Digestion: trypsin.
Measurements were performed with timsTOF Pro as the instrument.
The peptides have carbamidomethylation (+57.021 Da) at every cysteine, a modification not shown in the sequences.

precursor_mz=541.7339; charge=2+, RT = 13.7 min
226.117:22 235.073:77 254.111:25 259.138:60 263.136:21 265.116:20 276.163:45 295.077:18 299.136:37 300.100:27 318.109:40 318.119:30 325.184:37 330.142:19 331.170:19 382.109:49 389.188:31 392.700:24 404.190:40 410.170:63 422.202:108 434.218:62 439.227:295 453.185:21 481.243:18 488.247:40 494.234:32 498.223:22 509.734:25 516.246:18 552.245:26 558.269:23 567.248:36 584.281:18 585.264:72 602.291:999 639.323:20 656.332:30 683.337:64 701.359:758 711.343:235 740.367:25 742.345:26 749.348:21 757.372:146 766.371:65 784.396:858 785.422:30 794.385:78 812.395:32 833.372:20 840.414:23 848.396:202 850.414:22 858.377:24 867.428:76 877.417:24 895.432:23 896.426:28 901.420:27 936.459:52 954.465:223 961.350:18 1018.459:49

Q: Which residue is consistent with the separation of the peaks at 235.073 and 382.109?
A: That is a gap of 147.036, so it matches methionine (M) with oxidation (residue mass 147.035).

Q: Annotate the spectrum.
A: 276.16 [y2 +TR]; 439.23 [y3 +Y]; 602.29 [y4 +Y]; 701.36 [y5 +V]; 848.40 [y6 +M(ox)]; 498.22 [y7++ +M(ox)]; 235.07 [b2 +SM(ox)]; 382.11 [b3 +M(ox)]; 259.14 [y2-NH3]; 422.20 [y3-NH3]; 584.28 [y4-H2O]; 585.26 [y4-NH3]; 784.40 [y6-CH4SO]; 318.11 [b3-CH4SO]; 509.73 [prec-CH4SO++]; 263.14 [VY internal]; 265.12 [YT internal]; 295.08 [M(ox)M(ox) internal]; 410.17 [M(ox)VY internal]

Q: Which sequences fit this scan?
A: SM(ox)M(ox)VYYTR, probability 0.99

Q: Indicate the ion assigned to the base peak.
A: m/z 602.291 represents y4, namely the last 4 residues (YYTR), charge 1+.

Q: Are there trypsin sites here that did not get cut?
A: There are none.

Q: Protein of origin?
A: Albumin 1 (alb1, P21848, Salmo salar), residues 428 to 435; number of other genes with the same peptide: 6.